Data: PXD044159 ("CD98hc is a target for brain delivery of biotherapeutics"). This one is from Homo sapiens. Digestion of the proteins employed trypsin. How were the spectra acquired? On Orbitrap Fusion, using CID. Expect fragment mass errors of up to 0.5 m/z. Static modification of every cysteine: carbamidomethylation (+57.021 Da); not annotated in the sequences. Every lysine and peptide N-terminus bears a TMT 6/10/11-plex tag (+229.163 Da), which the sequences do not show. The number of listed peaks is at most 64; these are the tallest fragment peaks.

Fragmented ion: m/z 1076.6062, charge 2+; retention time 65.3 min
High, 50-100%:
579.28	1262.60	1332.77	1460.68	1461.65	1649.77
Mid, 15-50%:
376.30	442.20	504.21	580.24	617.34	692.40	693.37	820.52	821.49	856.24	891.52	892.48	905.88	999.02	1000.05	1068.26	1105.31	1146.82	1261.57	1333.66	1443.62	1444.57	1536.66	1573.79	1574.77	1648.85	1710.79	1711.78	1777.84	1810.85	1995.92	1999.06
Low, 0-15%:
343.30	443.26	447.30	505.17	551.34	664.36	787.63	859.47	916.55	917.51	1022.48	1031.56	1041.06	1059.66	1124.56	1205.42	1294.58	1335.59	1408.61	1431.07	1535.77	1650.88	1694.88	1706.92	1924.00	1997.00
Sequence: IVHIQAGQCGNQIGAK, probability 0.50; else IVHLQAGQCGNQIGAK, probability 0.50
The I/L forms fit the peaks equally well.
Measured neutral mass: 2151.198 Da
Marked peaks, assuming the first: 343.30 -> b1, 376.30 -> y1, 442.20 -> b2, 443.26 -> b2 isotope, 447.30 -> y2, 504.21 -> y3, 505.17 -> y3 isotope, 551.34 -> a3, 579.28 -> b3, 580.24 -> b3 isotope, 617.34 -> y4, 664.36 -> a4, 692.40 -> b4, 693.37 -> b4 isotope, 787.63 -> y13 2+, 820.52 -> b5, 821.49 -> b5 isotope, 859.47 -> y6, 891.52 -> b6, 892.48 -> b6 isotope, 905.88 -> y15 2+, 916.55 -> y7, 917.51 -> y7 isotope, 1261.57 -> y10, 1332.77 -> y11, 1333.66 -> y11 isotope, 1443.62 -> y12-NH3, 1460.68 -> y12, 1535.77 -> b12, 1573.79 -> y13, 1648.85 -> b13, 1710.79 -> y14